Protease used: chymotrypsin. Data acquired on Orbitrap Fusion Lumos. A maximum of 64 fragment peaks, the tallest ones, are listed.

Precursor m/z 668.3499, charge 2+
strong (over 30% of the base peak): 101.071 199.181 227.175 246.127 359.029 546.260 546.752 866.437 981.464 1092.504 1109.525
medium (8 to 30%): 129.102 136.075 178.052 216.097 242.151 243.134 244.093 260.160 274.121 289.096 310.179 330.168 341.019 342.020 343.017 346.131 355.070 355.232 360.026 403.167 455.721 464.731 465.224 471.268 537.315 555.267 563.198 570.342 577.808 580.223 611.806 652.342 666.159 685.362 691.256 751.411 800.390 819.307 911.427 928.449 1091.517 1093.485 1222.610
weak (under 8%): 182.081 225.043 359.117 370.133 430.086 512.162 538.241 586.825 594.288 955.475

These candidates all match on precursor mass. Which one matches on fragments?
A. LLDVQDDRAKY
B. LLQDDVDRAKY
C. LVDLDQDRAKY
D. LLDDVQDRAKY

B, sequence LLQDDVDRAKY. Matching b and y ions: 11 for A, 15 for B, 8 for C and 11 for D.

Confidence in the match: very high
Assignments: 199.181 = a2; 981.464 = y8; 1109.525 = y9; 546.752 = y9-NH3 2+; 866.437 = y7; 1092.504 = y9-NH3; 546.260 = y9-H2O 2+; 101.071 = immonium Q; 227.175 = b2; 555.267 = y9 2+; 611.806 = y10 2+; 242.151 = internal-LQ; 751.411 = y6; 537.315 = y4; 652.342 = y5; 216.097 = internal-QD-CO; 244.093 = internal-QD; 1222.610 = y10; 310.179 = y2; 136.075 = immonium Y; 471.268 = internal-DRAK; 355.232 = b3; 577.808 = b10 2+; 1091.517 = y9-H2O; 182.081 = y1; 955.475 = b8; 359.117 = internal-QDD